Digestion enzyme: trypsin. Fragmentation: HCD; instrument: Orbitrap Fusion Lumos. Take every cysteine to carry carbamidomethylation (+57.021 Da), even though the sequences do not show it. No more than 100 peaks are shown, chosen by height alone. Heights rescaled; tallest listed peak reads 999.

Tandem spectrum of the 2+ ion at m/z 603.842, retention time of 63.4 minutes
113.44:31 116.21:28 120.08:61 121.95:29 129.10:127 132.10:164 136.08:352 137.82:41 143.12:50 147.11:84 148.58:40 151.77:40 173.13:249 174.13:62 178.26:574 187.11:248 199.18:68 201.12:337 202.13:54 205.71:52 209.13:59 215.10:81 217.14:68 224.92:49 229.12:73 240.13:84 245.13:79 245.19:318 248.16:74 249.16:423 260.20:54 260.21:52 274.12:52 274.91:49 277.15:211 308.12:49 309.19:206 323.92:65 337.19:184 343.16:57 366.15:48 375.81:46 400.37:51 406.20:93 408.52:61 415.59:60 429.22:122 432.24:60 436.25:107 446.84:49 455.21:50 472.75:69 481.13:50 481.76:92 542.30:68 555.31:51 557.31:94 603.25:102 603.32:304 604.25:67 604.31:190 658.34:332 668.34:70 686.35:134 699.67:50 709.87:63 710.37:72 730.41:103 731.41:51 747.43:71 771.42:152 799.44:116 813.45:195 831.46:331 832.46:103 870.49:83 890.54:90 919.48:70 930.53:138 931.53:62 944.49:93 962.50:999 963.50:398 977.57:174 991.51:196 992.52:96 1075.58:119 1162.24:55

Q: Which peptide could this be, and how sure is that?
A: {"YLEKPVTMLL": "firm, 99%"}

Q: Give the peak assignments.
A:
- b8, 962.50
- a2, 249.16
- b8 isotope, 963.50
- Y immonium, 136.08
- b7, 831.46
- y2, 245.19
- b2, 277.15
- b7-H2O, 813.45
- y1, 132.10
- y8, 930.53
- PVTM internal, 429.22
- b9, 1075.58
- b7 isotope, 832.46
- b6, 730.41
- b8-H2O, 944.49
- b3, 406.20
- b8²⁺, 481.76
- b8-H2O²⁺, 472.75
- PVTML internal, 542.30
- y8 isotope, 931.53
- b6 isotope, 731.41

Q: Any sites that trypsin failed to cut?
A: No site was missed.